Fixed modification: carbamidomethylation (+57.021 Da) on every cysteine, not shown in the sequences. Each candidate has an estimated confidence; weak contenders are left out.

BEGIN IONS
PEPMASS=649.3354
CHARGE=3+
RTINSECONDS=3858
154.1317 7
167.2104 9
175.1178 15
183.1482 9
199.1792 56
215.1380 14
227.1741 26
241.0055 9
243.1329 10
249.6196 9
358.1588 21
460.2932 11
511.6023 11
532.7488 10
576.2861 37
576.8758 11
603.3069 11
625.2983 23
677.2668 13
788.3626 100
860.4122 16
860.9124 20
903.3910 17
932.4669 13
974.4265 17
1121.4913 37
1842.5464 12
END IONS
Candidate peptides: {"LIVEEIKFADPDWSQR": "99%"}
Modifications: none | Formula: C89H136N22O27 | Theoretical neutral mass: 1944.9945 Da | Precursor mass error: -5.2 ppm | Matched intensity: 75% | Bonds covered: 8 of 15 | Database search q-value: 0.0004 | Observed mass: 1944.984 Da | Residues whose order the peaks leave open: V3-I6, P11-D12, W13-Q15
Assignments:
- 788.3626: y(6)
- 199.1792: a(2)
- 576.2861: y(4)
- 1121.4913: y(9)
- 227.1741: b(2)
- 625.2983: y(10)^2+
- 358.1588: int. VEE
- 860.9124: y(14)^2+ 13C
- 974.4265: y(8)
- 903.3910: y(7)
- 860.4122: y(14)^2+
- 175.1178: y(1)
- 215.1380: int. EI-28
- 243.1329: int. EI

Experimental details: Protease used: trypsin. MS2 spectra: HCD, acquired on Orbitrap Fusion Lumos.